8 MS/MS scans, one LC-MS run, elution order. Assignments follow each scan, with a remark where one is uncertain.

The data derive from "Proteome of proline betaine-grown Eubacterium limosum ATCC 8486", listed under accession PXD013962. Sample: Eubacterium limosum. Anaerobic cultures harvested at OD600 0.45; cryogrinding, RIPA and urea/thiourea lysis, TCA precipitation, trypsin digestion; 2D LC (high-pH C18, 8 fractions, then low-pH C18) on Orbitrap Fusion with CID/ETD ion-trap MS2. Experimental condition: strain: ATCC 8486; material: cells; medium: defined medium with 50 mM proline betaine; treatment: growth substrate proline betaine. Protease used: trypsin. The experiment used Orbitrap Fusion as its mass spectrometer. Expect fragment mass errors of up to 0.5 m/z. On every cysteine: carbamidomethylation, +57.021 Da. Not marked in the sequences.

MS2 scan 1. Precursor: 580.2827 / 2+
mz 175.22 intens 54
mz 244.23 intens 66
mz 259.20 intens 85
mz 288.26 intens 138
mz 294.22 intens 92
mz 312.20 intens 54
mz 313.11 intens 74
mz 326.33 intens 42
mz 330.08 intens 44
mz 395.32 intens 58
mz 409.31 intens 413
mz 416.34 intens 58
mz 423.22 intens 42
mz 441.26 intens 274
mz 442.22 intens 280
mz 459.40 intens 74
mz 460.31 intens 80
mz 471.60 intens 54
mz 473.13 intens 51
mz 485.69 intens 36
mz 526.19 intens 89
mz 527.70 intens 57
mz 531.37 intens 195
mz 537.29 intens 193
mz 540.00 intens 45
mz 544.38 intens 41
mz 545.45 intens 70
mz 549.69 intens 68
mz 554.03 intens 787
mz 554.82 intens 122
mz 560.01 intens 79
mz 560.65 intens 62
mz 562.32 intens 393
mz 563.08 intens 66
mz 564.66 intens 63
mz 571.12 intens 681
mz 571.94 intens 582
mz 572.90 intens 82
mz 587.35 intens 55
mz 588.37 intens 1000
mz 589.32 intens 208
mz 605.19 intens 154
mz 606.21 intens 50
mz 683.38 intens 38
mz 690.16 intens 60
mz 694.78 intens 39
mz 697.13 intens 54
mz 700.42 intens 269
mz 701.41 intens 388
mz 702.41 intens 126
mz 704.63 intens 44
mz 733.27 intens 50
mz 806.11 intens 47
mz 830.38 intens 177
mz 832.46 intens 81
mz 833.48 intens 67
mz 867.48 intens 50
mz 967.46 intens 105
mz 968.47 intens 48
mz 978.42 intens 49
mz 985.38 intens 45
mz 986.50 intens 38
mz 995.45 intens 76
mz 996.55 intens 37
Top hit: EAEELGN(deam)QIR (0.95)
Modifications: deamidation on N7; Chemical formula: C47H78N14O20
Fragment matches: 588.37 -> y5, 571.12 -> precursor-18^2+, 701.41 -> y6, 442.22 -> b4-17, 441.26 -> b4-18, 589.32 -> y5 isotope, 531.37 -> y4, 830.38 -> y7, 288.26 -> y2, 702.41 -> y6 isotope, 967.46 -> b9-18, 416.34 -> y3, 175.22 -> y1, 312.20 -> b3-18, 985.38 -> b9, 330.08 -> b3, 683.38 -> y6-18

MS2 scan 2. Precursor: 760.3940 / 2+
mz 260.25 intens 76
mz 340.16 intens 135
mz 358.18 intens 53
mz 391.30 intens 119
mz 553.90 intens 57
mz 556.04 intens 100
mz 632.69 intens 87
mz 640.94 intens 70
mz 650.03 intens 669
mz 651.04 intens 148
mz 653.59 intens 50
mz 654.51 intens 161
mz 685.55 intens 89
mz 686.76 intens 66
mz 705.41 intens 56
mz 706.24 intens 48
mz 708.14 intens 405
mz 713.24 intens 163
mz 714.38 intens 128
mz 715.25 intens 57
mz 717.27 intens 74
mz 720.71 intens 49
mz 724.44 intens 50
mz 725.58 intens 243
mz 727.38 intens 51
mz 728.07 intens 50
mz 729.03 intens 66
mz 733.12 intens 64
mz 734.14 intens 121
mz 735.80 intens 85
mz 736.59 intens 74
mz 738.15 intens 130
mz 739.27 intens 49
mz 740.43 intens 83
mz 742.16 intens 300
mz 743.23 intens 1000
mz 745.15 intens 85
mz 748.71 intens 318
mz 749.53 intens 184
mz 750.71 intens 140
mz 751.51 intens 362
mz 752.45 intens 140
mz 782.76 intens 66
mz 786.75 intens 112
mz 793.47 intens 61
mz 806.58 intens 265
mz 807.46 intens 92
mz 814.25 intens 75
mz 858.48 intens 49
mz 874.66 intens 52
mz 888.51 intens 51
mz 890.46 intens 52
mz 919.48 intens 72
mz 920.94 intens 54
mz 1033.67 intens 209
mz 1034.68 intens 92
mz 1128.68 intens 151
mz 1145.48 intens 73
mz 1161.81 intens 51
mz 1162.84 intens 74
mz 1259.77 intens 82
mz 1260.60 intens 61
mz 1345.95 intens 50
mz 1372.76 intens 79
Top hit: GYHQNITNTVMLK with an M+1 precursor (0.99)
Modifications: none; Chemical formula: C66H107N19O20S
Fragment matches: 650.03 -> y11^2+, 806.58 -> y7, 1033.67 -> y9, 713.24 -> b6, 1128.68 -> b10, 340.16 -> b3-18, 391.30 -> y3, 807.46 -> y7 isotope, 1034.68 -> y9 isotope, 1259.77 -> b11, 1372.76 -> b12, 260.25 -> y2, 919.48 -> y8, 1260.60 -> b11 isotope, 705.41 -> y6, 358.18 -> b3, 1161.81 -> y10

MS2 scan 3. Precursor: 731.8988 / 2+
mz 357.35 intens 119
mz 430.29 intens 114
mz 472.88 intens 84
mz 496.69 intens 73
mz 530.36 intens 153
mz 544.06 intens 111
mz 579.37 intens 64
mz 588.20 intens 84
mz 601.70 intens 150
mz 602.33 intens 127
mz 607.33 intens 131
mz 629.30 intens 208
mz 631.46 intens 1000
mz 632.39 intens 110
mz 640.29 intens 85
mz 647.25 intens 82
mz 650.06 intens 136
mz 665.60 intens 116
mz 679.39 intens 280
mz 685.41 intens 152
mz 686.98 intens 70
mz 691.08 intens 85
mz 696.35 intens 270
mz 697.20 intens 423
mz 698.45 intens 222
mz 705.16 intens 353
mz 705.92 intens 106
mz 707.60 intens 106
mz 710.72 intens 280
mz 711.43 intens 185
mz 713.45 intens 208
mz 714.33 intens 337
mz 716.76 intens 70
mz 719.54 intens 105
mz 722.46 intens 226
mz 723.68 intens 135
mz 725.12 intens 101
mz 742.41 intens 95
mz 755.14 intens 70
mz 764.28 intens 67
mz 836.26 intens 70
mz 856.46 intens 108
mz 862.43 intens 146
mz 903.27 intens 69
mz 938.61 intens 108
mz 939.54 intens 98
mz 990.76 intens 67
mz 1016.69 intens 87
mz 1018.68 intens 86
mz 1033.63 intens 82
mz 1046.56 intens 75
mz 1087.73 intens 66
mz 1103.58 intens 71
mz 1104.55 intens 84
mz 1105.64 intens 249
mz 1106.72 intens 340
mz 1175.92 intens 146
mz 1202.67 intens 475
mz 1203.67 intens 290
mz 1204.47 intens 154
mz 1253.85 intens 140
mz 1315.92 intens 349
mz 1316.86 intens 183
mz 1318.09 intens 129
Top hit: AERPMIYAGGGVLK with an M+1 precursor (0.99)
Modifications: none; Chemical formula: C65H108N18O18S
Fragment matches: 631.46 -> y12^2+, 1202.67 -> b12, 1315.92 -> b13, 1203.67 -> b12 isotope, 1105.64 -> y11, 722.46 -> precursor-18^2+, 698.45 -> b6, 1316.86 -> b13 isotope, 530.36 -> y6, 357.35 -> b3, 1046.56 -> b10, 1103.58 -> b11, 686.98 -> y13-18^2+, 1087.73 -> y11-18

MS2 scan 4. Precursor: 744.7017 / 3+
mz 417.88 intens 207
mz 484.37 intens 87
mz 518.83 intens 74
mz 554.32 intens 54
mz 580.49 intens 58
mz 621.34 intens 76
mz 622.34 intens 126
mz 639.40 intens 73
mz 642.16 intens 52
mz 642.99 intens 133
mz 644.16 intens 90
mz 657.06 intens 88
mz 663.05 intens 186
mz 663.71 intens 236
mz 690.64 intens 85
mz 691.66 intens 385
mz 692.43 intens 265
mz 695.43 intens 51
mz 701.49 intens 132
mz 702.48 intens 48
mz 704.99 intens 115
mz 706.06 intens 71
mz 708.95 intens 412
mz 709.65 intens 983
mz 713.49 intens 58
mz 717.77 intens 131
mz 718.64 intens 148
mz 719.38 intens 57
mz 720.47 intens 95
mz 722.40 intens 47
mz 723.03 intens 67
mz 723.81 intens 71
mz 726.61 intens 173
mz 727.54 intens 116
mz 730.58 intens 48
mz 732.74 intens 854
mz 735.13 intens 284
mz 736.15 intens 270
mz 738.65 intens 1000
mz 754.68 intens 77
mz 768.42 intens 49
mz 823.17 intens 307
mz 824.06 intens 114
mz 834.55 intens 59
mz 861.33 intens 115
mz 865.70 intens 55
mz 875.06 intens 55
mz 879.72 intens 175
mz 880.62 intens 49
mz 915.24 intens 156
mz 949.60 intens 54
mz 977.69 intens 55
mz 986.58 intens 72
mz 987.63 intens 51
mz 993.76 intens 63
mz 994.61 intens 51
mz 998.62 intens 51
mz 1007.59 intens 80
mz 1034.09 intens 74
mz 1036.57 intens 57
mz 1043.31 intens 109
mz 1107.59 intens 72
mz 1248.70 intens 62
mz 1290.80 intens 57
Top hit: EN(deam)GTALHVMGLASDGGVHSHLK with an M+1 precursor (0.90)
Modifications: deamidation on N2; Chemical formula: C94H151N29O32S; Source protein: 2,3-bisphosphoglycerate-independent phosphoglycerate mutase (gpmI, A0AAC9QRA7); Taxon: Eubacterium limosum
Fragment matches: 738.65 -> precursor-18^3+, 823.17 -> y16^2+, 417.88 -> y8^2+, 663.05 -> y20^3+, 879.72 -> y17^2+, 915.24 -> y18^2+, 701.49 -> y21^3+, 704.99 -> y14^2+, 1043.31 -> b21^2+ or y21-17^2+, 720.47 -> y6, 484.37 -> y4, 754.68 -> y15^2+, 621.34 -> y5, 518.83 -> y10^2+, 639.40 -> y13^2+, 986.58 -> b20^2+, 1107.59 -> y11, 834.55 -> y8, 1036.57 -> y10, 949.60 -> y9

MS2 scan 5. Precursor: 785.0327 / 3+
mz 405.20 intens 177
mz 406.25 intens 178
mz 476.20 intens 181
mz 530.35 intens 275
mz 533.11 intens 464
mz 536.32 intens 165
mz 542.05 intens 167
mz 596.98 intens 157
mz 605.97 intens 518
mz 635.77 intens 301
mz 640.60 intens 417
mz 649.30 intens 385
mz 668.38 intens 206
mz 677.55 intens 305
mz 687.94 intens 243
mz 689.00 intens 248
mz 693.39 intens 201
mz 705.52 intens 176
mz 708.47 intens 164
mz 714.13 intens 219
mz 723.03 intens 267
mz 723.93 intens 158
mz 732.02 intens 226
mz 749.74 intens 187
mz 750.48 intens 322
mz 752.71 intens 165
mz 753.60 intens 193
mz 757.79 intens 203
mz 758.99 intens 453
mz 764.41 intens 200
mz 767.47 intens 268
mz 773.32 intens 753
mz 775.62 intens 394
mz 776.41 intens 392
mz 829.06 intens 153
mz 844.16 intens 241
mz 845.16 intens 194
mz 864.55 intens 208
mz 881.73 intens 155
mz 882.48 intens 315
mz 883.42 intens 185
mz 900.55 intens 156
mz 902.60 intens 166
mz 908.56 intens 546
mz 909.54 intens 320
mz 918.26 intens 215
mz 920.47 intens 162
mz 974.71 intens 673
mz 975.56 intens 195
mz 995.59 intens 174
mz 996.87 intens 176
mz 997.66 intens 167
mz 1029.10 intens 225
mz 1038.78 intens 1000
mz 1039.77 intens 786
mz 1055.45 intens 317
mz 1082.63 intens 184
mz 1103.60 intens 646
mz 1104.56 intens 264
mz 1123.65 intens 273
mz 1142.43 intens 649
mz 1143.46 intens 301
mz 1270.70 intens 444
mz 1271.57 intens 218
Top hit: IHQNFLESIQSFNEEMEEK with an M+1 precursor (0.99)
Modifications: none; Chemical formula: C102H154N26O36S
Fragment matches: 974.71 -> b16^2+, 1142.43 -> y9, 1103.60 -> b18^2+, 908.56 -> y7, 605.97 -> b10^2+, 1270.70 -> y10, 640.60 -> b5 or b11-18^2+, 649.30 -> b11^2+, 909.54 -> y7 isotope, 1055.45 -> y8, 882.48 -> b7, 635.77 -> y10^2+, 1143.46 -> y9 isotope, 723.03 -> b12^2+, 714.13 -> b12-18^2+, 1271.57 -> y10 isotope, 864.55 -> b7-18, 753.60 -> b6, 883.42 -> b7 isotope, 1082.63 -> b9, 405.20 -> y3, 542.05 -> b9^2+, 536.32 -> y4, 596.98 -> b10-18^2+

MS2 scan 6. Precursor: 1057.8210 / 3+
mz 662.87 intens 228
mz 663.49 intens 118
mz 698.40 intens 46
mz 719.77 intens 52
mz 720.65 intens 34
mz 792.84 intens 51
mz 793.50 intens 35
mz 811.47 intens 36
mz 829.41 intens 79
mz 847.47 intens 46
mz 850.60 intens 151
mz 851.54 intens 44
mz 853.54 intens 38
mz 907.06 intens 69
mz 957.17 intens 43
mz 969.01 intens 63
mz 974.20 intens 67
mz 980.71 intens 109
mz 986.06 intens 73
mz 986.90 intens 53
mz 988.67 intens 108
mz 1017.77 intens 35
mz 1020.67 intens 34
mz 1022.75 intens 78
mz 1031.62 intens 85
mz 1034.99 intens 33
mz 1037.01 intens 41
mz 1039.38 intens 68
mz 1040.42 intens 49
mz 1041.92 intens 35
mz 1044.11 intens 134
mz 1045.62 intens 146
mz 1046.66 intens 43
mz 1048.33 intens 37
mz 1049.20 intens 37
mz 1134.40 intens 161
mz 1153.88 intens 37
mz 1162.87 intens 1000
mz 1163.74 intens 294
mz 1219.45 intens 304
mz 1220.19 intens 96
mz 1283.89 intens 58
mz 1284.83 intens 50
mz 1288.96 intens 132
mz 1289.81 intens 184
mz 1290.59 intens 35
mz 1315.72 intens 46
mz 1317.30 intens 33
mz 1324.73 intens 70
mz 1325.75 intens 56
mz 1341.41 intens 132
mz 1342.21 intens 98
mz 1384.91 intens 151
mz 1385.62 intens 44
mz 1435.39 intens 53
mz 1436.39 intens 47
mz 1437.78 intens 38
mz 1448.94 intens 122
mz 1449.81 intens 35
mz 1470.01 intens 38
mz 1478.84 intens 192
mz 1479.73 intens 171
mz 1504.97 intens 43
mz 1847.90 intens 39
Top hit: LTSTSDEIGYQYIDFLPNDDHLNEDQK with an M+1 precursor (0.95)
Modifications: none; Chemical formula: C138H204N34O52; Source protein: Trimethylamine methyltransferase family protein (B2M23_02970, A0AAC9QRS6); Taxon: Eubacterium limosum
Fragment matches: 1162.87 -> y19^2+, 1219.45 -> y20^2+, 662.87 -> y11^2+, 1478.84 -> y25^2+, 1134.40 -> y18^2+, 1384.91 -> y23^2+, 850.60 -> y14^2+, 1341.41 -> y22^2+, 1448.94 -> b25^2+, 988.67 -> y16^2+, 829.41 -> b8-18, 1324.73 -> y11, 907.06 -> y15^2+, 1283.89 -> y21^2+, 1325.75 -> y11 isotope, 1435.39 -> y24^2+, 792.84 -> y13^2+, 847.47 -> b8, 1437.78 -> y12, 1020.67 -> b18-18^2+

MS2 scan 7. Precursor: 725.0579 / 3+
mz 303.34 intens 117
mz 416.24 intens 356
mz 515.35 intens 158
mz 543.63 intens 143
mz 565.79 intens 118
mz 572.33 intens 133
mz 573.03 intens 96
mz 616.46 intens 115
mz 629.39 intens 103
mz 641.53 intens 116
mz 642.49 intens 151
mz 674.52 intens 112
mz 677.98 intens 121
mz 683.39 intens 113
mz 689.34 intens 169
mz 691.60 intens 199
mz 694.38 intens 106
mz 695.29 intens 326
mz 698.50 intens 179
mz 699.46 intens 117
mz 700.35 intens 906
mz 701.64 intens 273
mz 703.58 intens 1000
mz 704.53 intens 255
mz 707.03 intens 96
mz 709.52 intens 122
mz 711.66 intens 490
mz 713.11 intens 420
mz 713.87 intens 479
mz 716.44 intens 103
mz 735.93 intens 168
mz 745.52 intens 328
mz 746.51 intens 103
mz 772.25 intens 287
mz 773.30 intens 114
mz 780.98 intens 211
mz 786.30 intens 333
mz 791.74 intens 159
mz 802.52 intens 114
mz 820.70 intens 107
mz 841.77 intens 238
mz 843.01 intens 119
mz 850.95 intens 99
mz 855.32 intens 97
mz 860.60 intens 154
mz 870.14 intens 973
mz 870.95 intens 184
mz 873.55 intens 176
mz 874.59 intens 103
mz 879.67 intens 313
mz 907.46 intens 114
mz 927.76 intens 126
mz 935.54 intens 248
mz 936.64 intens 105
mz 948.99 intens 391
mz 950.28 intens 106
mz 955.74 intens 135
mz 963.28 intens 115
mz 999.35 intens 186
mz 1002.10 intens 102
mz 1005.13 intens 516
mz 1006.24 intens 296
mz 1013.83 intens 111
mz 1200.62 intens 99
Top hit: MDILEGLGSIGIDLETVLQR with an M+1 precursor (0.99)
Modifications: none; Chemical formula: C94H162N24O32S
Fragment matches: 870.14 -> b17-18^2+, 416.24 -> y3, 786.30 -> y15^2+, 745.52 -> y6, 772.25 -> b7, 935.54 -> b18^2+, 515.35 -> y4, 572.33 -> y10^2+, 303.34 -> y2, 616.46 -> y5, 907.46 -> y17^2+, 773.30 -> b7 isotope, 746.51 -> y6 isotope, 850.95 -> y16^2+

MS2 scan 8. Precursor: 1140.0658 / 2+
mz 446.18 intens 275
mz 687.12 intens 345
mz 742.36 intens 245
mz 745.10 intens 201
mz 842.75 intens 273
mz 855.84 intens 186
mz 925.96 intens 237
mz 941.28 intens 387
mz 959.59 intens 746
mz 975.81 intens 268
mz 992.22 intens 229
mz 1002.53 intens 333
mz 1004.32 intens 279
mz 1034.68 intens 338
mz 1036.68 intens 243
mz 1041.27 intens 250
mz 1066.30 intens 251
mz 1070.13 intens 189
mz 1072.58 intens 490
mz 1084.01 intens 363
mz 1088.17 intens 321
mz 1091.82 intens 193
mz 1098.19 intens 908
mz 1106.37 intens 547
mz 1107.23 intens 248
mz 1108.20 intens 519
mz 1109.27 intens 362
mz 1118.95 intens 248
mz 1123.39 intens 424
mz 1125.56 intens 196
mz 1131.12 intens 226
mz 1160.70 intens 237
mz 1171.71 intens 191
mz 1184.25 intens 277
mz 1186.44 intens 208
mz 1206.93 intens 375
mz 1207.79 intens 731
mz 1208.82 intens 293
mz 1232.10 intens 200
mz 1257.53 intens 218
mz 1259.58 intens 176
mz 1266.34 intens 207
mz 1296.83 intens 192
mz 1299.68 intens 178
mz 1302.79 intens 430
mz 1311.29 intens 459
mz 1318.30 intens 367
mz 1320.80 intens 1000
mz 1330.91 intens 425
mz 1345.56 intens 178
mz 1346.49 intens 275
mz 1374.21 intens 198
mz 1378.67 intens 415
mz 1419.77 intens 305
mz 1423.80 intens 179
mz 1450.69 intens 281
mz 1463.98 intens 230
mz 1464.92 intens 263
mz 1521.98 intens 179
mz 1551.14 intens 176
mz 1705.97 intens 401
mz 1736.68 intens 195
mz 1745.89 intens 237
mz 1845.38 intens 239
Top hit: SLQDVDMAVINGN(deam)YALQADLK (0.80); alternatively SLQDVDMAVIN(deam)GNYALQADLK (0.15)
Fragment matches (first sequence): 1320.80 -> y12, 959.59 -> b9, 1207.79 -> y11, 1072.58 -> b10, 1705.97 -> b16, 1419.77 -> y13, 1208.82 -> y11 isotope, 446.18 -> y4, 1036.68 -> y9, 1131.12 -> precursor-18^2+, 1186.44 -> b11, 1521.98 -> b14